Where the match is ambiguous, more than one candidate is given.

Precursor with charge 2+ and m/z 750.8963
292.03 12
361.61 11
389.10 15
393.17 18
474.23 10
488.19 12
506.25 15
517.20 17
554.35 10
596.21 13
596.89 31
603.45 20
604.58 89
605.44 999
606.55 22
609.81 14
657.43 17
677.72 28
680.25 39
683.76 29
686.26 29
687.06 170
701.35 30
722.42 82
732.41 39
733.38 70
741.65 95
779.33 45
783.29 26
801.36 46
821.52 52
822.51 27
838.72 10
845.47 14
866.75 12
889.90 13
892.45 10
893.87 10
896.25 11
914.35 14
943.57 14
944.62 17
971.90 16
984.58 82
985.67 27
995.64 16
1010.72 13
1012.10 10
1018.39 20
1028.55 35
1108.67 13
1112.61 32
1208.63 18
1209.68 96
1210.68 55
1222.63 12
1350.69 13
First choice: AGYPQYVSEILEK(+4.03)
Match probability: 99%
PTMs: a SILAC label on K13; Calculated monoisotopic mass: 1499.7810 Da; Cleavages seen: 7 of 12; Residues the ladder does not order: A1-G2, S8-E12
Assignments:
605.44,y10 2+
680.25,b6
687.06,y11 2+
722.42,y6
741.65,prec-H2O 2+
779.33,b7
821.52,y7
822.51,y7 isotope
984.58,y8
985.67,y8 isotope
1112.61,y9
1209.68,y10
1210.68,y10 isotope
1350.69,b12

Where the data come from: Sample from Homo sapiens. Conditions of this sample: strain: Flp-In T-REx 293; material: cells; time: 3 h induction. Peptides were produced with trypsin as the protease. MS/MS acquired on LTQ Orbitrap Elite. MS2 resolution: low (0.5 m/z tolerance).